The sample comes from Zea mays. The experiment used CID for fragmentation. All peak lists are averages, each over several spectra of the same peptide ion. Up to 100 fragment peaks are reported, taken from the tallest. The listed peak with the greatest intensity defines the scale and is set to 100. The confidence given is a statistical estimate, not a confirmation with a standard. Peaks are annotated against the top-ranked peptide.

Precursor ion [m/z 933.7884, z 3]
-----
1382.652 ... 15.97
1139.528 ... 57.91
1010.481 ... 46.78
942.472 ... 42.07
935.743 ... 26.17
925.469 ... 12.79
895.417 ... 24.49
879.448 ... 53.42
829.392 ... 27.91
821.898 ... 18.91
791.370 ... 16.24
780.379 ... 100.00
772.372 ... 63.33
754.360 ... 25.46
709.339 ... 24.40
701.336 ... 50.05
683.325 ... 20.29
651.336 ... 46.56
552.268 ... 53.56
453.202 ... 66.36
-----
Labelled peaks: 453.202 [y3], 552.268 [y4], 651.336 [y5], 780.379 [y6], 879.448 [y7], 1010.481 [y8], 1139.528 [y9], 1382.652 [y12], 791.370 [y14²⁺], 701.336 [b7], 772.372 [b8], 829.392 [b9], 942.472 [b10], 683.325 [b7-H2O], 754.360 [b8-H2O]
Proposed peptides:
* SVDSAQLAGLFEQAGSVEMVEVVYDR (very high, 99%)
PTMs: none
Elemental formula: C121H191N31O43S
Monoisotopic mass: 2798.3433 Da
Share of listed intensity explained: 87%
Order not fixed by the main ion series: S1-L7, F11-E12, Q13-A14, G15-V17, Y24-R26